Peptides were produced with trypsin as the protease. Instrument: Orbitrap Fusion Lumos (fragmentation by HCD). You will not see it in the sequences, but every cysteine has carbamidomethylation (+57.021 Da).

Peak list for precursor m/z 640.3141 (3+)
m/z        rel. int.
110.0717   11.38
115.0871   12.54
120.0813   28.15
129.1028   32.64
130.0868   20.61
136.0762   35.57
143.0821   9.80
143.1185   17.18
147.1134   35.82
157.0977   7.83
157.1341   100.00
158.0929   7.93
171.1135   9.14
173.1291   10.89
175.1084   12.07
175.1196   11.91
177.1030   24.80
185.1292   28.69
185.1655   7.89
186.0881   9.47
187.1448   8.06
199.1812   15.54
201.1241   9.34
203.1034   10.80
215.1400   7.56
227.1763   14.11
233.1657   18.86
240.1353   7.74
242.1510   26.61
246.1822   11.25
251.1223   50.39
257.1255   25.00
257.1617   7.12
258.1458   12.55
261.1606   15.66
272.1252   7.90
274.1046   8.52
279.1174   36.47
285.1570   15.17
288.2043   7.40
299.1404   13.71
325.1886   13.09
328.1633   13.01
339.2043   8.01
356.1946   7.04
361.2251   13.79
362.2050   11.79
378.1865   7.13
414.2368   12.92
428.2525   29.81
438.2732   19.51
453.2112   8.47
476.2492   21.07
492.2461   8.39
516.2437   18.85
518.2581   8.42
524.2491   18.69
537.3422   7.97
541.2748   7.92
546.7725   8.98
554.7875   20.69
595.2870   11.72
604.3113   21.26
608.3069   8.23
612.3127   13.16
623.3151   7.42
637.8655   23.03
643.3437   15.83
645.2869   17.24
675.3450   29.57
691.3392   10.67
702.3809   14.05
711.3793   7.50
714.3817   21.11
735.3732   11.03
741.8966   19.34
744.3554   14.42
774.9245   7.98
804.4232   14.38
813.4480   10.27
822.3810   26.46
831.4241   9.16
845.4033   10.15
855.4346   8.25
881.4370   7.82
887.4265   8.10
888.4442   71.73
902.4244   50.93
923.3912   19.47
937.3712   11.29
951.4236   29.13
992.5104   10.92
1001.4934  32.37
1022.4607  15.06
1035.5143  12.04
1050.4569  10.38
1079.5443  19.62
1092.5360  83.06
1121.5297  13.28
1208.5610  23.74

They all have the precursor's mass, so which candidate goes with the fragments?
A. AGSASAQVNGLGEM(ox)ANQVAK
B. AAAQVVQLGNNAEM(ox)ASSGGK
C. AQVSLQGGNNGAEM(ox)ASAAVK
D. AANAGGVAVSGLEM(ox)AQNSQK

AANAGGVAVSGLEM(ox)AQNSQK, choice D. Matching the b and y ions to the spectrum gives 1 for A, 3 for B, 3 for C and 16 for D.

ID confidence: near certain
Fragment assignments:
| m/z | ion |
|---|---|
| 147.11 | y1 +K |
| 362.21 | y3 +SQ |
| 476.25 | y4 +N |
| 604.31 | y5 +Q |
| 675.35 | y6 +A |
| 822.38 | y7 +M(ox) |
| 951.42 | y8 +E |
| 1121.53 | y10 +GL |
| 1208.56 | y11 +S |
| 143.08 | b2 +AA |
| 257.13 | b3 +N |
| 328.16 | b4 +A |
| 541.27 | b7 +GGV |
| 612.31 | b8 +A |
| 711.38 | b9 +V |
| 855.43 | b11 +SG |
| 129.10 | y1-H2O |
| 130.09 | y1-NH3 |
| 257.16 | y2-H2O |
| 258.15 | y2-NH3 |
| 887.43 | y8-CH4SO |
| 524.25 | b7-NH3 |
| 595.29 | b8-NH3 |
| 1079.54 | b13-H2O |
| 115.09 | a2 |
| 186.09 | internal AGG |
| 285.16 | internal AGGV |